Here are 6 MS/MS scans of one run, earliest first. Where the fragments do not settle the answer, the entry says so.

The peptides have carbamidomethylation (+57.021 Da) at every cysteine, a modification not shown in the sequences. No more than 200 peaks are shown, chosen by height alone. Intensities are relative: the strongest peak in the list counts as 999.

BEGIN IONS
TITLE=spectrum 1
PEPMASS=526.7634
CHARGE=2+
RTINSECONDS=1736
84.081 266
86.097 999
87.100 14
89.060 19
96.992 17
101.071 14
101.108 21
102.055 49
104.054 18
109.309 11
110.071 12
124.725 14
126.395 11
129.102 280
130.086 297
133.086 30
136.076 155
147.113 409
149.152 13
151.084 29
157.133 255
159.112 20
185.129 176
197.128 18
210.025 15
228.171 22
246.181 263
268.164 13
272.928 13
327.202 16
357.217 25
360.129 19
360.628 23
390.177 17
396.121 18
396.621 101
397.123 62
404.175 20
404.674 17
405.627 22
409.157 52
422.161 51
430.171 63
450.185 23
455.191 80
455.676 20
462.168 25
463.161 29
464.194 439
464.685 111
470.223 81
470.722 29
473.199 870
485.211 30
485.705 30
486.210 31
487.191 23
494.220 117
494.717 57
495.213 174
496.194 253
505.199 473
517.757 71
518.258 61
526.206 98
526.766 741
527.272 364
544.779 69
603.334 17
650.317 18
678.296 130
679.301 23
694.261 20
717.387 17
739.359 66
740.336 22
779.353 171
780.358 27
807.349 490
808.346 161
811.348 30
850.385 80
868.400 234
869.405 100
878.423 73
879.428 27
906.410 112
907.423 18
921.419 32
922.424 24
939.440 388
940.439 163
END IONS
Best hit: IAENVEEVK + a sodium ion in place of a proton (+21.982 Da) (site open)
Confidence: 90%
Fragment annotation: Imm-K-NH3 84.08 | Imm-L/I 86.10 | Imm-L/I M+1 87.10 | Imm-K 101.11 | Imm-E 102.06 | y1-H2O+ 129.10 | y1-NH3+ 130.09 | y1+ 147.11 | a2+ 157.13 | b2+ 185.13 | y2-H2O+ 228.17 | y2+ 246.18 | y3-H2O+ 357.22 | y8++ 470.22 | y8++ M+1 470.72 | prec-H2O++ 517.76 | prec-H2O++ M+1 518.26 | prec++ 526.77 | prec++ M+1 527.27 | y5+ 603.33 | a7+ 779.35 | a7+ M+1 780.36 | b7+ 807.35 | b7+ M+1 808.35 | y7-H2O+ 850.39 | y7+ 868.40 | y7+ M+1 869.41 | a8+ 878.42 | a8+ M+1 879.43 | b8+ 906.41 | y8-H2O+ 921.42 | y8-H2O+ M+1 922.42 | y8+ 939.44 | y8+ M+1 940.44

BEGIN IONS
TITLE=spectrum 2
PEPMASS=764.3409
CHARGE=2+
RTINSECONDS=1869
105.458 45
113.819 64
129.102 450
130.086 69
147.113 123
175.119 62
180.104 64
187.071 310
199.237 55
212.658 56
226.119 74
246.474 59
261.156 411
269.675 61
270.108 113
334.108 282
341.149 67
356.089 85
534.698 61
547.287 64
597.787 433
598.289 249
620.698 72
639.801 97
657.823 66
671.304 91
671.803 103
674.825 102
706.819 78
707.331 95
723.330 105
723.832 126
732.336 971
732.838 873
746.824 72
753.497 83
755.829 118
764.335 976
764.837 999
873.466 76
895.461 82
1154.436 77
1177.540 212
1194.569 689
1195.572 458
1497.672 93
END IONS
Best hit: DAM[+15.9949]PSDANLNSINK + a sodium ion in place of a proton (+21.982 Da) (site open)
Confidence: 90%
Fragment annotation: y1-H2O+ 129.10 | y1-NH3+ 130.09 | y1+ 147.11 | b2+ 187.07 | y2+ 261.16 | b3-CH4SO+ 270.11 | b3+ 334.11 | y11++ 597.79 | y11++ M+1 598.29 | y12++ 671.30 | y12++ M+1 671.80 | y13-CH4SO++ 674.83 | y13++ 706.82 | prec-CH4SO++ 732.34 | prec-CH4SO++ M+1 732.84 | prec-NH3++ 755.83 | prec++ 764.34 | prec++ M+1 764.84 | y8+ 873.47 | b11+ 1154.44 | y11-NH3+ 1177.54 | y11+ 1194.57 | y11+ M+1 1195.57

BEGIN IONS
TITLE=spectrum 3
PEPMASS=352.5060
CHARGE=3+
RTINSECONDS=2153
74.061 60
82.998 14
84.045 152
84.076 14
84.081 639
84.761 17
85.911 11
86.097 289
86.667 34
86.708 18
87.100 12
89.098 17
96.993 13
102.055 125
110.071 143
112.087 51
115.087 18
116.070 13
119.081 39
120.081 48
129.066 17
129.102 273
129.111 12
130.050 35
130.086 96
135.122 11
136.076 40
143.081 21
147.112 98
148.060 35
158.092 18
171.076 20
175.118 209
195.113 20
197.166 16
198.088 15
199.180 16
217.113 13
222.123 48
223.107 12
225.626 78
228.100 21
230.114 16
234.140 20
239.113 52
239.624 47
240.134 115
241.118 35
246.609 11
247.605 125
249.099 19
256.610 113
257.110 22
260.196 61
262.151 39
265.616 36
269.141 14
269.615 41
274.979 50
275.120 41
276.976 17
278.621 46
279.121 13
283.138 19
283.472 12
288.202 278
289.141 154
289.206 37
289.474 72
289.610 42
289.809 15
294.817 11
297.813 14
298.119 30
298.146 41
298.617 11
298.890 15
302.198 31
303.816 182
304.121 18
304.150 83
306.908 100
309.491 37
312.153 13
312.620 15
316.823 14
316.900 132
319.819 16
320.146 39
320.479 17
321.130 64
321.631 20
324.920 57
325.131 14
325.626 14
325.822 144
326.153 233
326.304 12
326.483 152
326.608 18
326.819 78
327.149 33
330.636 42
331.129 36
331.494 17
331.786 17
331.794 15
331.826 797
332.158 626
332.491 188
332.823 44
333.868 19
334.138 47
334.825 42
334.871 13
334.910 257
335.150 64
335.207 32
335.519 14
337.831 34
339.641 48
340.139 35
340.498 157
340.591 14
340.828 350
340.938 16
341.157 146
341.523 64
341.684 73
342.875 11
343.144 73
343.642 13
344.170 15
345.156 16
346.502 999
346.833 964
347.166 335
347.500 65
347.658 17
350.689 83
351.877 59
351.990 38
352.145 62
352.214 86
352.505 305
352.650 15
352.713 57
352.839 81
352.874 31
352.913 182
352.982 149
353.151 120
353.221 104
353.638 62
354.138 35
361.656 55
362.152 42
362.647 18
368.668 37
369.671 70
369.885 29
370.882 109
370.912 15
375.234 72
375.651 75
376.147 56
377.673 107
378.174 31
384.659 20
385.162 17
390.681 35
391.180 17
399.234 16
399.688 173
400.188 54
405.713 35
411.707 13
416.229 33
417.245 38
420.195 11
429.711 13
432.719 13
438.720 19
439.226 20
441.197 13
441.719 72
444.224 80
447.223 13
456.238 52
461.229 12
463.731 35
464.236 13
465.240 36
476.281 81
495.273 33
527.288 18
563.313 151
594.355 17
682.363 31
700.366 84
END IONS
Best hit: EKIETELR with a calcium ion in place of two protons (+37.947 Da); the site is not settled
Confidence: 90%
Fragment annotation: Imm-T 74.06 | Imm-E-H2O 84.05 | Imm-K-NH3 84.08 | Imm-L/I 86.10 | Imm-L/I M+1 87.10 | a1+ 102.06 | Imm-R-NH3 112.09 | y1-NH3+ 158.09 | y1+ 175.12 | y3++ 228.10 | b2-H2O+ 240.13 | b2-NH3+ 241.12 | y4-H2O++ 269.62 | y4++ 278.62 | y4++ M+1 279.12 | y2+ 288.20 | y2+ M+1 289.21 | y7+++ 309.49 | y5-H2O++ 334.14 | y5++ 343.14 | y5++ M+1 343.64 | prec-H2O+++ 346.50 | prec-H2O+++ M+1 346.83 | prec-H2O+++ M+2 347.17 | prec-H2O+++ M+3 347.50 | prec+++ 352.51 | prec+++ M+1 352.84 | b6-H2O++ 375.65 | b6-NH3++ 376.15 | b6++ 384.66 | b6++ M+1 385.16 | y6-H2O++ 390.68 | y6-H2O++ M+1 391.18 | y6++ 399.69 | y6++ M+1 400.19 | b7++ 441.20 | y7++ 463.73 | y7++ M+1 464.24

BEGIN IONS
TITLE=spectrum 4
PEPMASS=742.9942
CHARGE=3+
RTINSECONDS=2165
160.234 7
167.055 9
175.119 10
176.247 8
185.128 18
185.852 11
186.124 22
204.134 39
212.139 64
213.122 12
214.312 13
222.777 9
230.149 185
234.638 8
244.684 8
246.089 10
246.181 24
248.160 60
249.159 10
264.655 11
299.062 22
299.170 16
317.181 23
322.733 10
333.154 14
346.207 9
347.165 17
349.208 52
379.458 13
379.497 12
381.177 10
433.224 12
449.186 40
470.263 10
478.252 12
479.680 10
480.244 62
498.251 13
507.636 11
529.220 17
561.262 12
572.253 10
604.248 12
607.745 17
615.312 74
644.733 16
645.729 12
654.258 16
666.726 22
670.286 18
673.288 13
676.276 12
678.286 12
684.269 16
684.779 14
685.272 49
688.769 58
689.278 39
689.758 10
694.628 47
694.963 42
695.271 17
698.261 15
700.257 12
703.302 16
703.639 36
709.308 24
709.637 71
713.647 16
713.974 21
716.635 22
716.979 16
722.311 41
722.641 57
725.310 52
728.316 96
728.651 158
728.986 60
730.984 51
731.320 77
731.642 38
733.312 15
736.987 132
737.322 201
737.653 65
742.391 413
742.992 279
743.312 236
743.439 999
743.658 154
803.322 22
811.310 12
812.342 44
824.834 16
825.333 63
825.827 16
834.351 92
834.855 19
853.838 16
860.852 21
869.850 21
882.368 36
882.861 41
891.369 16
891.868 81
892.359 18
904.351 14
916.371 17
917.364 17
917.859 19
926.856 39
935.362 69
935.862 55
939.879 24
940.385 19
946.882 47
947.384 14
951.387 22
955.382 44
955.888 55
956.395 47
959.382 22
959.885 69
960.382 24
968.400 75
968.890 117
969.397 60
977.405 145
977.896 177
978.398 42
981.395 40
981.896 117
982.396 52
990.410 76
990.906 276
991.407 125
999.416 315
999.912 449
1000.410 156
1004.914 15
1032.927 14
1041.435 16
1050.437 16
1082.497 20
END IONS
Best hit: TKSENGLEFTSSGSANTETTK, carrying a calcium ion in place of two protons (+37.947 Da) at an undetermined site
Confidence: 90%
Fragment annotation: b2-H2O+ 212.14 | b2-NH3+ 213.12 | b2+ 230.15 | y2+ 248.16 | b3-H2O+ 299.17 | b3+ 317.18 | y3+ 349.21 | b8++ 449.19 | y4+ 478.25 | b11-H2O++ 607.75 | y20+++ 709.31 | prec-H2O+++ 736.99 | prec-NH3+++ 737.32 | prec-NH3+++ M+1 737.65 | prec+++ 742.99 | b16++ 824.83 | y16++ 834.35 | y16++ M+1 834.86 | y17-H2O++ 882.37 | y17-H2O++ M+1 882.86 | y17++ 891.37 | b18++ 939.88 | b18++ M+1 940.39 | y18-H2O++ 946.88 | y18-H2O++ M+1 947.38 | b19-H2O++ 981.40 | b19-NH3++ 981.90 | b19-NH3++ M+1 982.40 | b19++ 990.41 | y19-NH3++ 990.91 | y19-NH3++ M+1 991.41 | y19++ 999.42 | y19++ M+1 999.91 | y19++ M+2 1000.41 | y11+ 1082.50

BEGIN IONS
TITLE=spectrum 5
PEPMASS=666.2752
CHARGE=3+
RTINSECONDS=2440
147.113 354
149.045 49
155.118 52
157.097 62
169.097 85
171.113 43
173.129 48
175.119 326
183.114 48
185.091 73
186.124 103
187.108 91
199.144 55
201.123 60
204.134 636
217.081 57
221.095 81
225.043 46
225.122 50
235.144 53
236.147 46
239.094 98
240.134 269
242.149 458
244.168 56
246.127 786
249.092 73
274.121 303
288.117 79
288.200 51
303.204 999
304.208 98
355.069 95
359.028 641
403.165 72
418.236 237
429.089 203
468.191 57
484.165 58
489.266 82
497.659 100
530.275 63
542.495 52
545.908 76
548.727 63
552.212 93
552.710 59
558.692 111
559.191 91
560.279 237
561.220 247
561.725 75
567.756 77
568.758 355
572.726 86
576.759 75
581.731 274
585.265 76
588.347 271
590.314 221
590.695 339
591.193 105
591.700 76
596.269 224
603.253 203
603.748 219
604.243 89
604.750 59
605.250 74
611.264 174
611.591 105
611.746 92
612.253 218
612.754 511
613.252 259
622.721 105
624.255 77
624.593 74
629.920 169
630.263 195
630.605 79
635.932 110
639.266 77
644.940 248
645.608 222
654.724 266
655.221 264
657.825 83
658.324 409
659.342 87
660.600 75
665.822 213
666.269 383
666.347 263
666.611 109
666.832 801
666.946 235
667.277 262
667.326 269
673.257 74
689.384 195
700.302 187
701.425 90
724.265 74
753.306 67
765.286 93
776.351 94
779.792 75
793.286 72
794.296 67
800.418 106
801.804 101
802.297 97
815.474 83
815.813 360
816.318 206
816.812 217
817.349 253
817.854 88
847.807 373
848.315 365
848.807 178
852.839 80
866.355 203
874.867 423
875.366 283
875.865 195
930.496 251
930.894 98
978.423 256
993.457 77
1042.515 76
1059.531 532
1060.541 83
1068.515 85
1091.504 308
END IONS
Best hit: M[+15.9949]TDSFTEQADQVTADVGK and a calcium ion in place of two protons (+37.947 Da), position not fixed by the fragments
Confidence: 90%
Fragment annotation: y1+ 147.11 | b2-CH4SO+ 185.09 | y2-H2O+ 186.12 | y2-NH3+ 187.11 | y2+ 204.13 | a2+ 221.10 | b2+ 249.09 | int(TAD) 288.12 | y3+ 303.20 | y3+ M+1 304.21 | y4+ 418.24 | y5+ 489.27 | y11++ 585.27 | y6+ 590.31 | prec-CH4SO+++ 644.94 | prec-NH3+++ 660.60 | y7+ 689.38 | y13++ 700.30 | y8-NH3+ 800.42 | y15++ 817.35 | y15++ M+1 817.85 | y16-NH3++ 866.36 | y16++ 874.87 | y16++ M+1 875.37 | y16++ M+2 875.87

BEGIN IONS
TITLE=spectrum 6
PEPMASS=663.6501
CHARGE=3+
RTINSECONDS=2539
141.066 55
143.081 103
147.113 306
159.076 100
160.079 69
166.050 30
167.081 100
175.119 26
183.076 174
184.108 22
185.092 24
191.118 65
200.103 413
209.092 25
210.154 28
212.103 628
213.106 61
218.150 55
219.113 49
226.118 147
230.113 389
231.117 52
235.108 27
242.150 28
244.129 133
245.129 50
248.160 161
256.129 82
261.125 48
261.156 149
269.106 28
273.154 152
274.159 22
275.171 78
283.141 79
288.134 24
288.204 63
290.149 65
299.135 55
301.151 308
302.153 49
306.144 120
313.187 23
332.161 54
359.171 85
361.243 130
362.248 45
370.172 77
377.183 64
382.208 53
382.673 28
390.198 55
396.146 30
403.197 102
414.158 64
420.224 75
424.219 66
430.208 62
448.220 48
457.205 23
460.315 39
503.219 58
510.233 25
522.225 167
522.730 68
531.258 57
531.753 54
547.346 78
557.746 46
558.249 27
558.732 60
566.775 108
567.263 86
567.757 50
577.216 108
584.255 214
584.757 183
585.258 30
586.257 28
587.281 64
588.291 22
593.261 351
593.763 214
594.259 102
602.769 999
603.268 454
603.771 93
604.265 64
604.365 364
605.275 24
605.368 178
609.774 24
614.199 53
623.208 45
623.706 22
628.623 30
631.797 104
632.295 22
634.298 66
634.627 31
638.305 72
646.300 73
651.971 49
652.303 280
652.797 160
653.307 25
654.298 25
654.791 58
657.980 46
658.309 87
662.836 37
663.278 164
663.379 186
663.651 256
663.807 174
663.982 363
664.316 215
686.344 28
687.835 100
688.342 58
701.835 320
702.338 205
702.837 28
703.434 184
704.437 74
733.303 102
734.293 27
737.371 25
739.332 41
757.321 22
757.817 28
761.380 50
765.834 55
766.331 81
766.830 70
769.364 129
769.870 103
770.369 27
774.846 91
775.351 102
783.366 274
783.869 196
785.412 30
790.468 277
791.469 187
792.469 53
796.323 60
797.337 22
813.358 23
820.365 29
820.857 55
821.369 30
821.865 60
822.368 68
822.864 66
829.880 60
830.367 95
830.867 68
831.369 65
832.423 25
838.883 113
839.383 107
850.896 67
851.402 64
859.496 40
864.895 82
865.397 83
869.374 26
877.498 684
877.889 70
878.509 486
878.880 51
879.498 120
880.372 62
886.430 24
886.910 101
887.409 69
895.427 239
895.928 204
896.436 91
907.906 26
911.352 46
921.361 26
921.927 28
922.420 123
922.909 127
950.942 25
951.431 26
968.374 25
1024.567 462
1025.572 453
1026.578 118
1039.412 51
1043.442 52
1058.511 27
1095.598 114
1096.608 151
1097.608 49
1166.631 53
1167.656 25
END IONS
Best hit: AQIQAQNPSIDVVYYNK plus a calcium ion in place of two protons (+37.947 Da), site not determined
Confidence: 40%
Fragment annotation: y1+ 147.11 | b2-NH3+ 183.08 | b2+ 200.10 | y2-NH3+ 244.13 | y2+ 261.16 | b3+ 313.19 | y3+ 424.22 | y4+ 587.28 | y10-NH3++ 609.77 | prec-NH3+++ 657.98 | prec-NH3+++ M+1 658.31 | prec+++ 663.65 | prec+++ M+1 663.98 | prec+++ M+2 664.32 | y5+ 686.34 | y12++ 739.33 | y6+ 785.41 | y14-H2O++ 829.88 | y14-NH3++ 830.37 | y14-NH3++ M+1 830.87 | y14-NH3++ M+2 831.37 | y14++ 838.88 | y14++ M+1 839.38 | y15-NH3++ 886.91 | y15-NH3++ M+1 887.41 | y15++ 895.43 | y15++ M+1 895.93 | y15++ M+2 896.44 | y7-NH3+ 921.36 | y16-NH3++ 950.94

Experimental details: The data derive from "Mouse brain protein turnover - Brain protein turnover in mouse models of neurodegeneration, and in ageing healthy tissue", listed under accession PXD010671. The origin of the sample is Mus musculus. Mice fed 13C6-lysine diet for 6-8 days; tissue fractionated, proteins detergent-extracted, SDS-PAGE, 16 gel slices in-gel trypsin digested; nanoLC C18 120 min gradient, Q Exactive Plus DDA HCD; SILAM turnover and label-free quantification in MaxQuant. Experimental condition: medium: heavy lysine (13C6-lysine) diet. Digestion was done with trypsin. Fragmentation method: HCD.